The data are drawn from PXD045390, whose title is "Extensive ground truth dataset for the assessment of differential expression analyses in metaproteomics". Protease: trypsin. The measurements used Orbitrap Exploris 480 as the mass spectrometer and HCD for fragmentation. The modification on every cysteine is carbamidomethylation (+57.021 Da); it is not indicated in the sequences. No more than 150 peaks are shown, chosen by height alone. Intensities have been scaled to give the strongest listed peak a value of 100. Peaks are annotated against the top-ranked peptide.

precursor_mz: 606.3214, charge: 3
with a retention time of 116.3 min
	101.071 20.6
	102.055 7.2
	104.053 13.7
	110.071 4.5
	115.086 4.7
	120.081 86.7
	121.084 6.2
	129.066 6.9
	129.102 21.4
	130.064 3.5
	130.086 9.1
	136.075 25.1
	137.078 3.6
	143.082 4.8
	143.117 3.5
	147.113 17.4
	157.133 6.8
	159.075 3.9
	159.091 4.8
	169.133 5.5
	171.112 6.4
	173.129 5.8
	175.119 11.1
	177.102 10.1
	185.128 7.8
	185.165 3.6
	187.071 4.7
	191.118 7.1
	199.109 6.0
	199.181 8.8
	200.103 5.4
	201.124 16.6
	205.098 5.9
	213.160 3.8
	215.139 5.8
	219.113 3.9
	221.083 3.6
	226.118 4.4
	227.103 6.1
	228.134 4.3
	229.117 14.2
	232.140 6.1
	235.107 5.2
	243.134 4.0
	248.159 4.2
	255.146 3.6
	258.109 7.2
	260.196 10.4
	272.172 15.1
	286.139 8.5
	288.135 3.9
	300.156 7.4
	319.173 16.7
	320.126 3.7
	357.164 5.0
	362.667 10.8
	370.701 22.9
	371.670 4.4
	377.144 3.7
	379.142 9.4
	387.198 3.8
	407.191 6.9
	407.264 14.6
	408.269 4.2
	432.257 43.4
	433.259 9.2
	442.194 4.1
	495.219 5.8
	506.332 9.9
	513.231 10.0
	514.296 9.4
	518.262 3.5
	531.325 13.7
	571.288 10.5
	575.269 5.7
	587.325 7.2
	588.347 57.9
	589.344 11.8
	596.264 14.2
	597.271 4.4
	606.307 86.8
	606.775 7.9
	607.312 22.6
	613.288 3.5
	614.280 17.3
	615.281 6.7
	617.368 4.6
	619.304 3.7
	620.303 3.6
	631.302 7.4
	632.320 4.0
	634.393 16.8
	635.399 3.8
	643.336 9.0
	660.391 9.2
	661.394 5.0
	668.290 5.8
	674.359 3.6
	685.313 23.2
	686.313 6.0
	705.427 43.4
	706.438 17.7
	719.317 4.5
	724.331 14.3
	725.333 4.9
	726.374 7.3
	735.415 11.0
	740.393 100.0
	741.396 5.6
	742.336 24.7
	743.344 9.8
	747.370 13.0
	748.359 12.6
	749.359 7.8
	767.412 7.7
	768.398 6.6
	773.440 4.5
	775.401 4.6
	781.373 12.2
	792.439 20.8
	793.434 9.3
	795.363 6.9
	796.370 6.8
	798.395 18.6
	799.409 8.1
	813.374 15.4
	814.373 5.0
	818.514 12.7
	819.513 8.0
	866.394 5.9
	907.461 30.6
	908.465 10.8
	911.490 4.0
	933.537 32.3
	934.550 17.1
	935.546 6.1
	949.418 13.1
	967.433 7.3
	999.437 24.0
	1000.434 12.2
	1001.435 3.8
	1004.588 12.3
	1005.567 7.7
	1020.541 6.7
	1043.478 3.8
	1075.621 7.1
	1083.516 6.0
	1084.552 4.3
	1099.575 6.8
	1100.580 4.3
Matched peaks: 147.11: y1, 260.20: y2, 407.26: y3, 506.33: y4, 634.39: y5, 705.43: y6, 818.51: y7, 933.54: y8, 1004.59: y9, 1075.62: y10, 199.11: b2, 442.19: b4, 513.23: b5, 614.28: b6, 742.34: b7, 813.37: b8, 999.44: b10, 129.10: y1-H2O, 130.09: y1-NH3, 617.37: y5-NH3, 495.22: b5-H2O, 596.26: b6-H2O, 724.33: b7-H2O, 795.36: b8-H2O, 866.39: b9-H2O, 171.11: a2, 258.11: internal AAD, 300.16: internal ADL, 101.07: imm Q, 120.08: imm F, 121.08: imm F isotope, 408.27: y3 isotope, 597.27: b6-H2O isotope, 615.28: b6 isotope, 635.40: y5 isotope, 725.33: b7-H2O isotope, 743.34: b7 isotope, 796.37: b8-H2O isotope, 814.37: b8 isotope, 819.51: y7 isotope, 1000.43: b10 isotope, 1001.44: b10 2nd isotope
What it could be:
#1 TPQDATQAADLAQVFLK (confidence 99%)
Mods: none
Elemental formula: C80H129N21O27
Error: +3.1 ppm
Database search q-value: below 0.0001
Observed mass: 1815.942 Da
Probably mixed in: FACPVSGFTIPEIEPR, 3+, precursor 607.30. Ions: 175.12: y1, 219.11: b2, 272.17: y2, 379.14: b3, 514.30: y4, 643.34: y5, 719.32: b7, 740.39: y6, 967.43: b9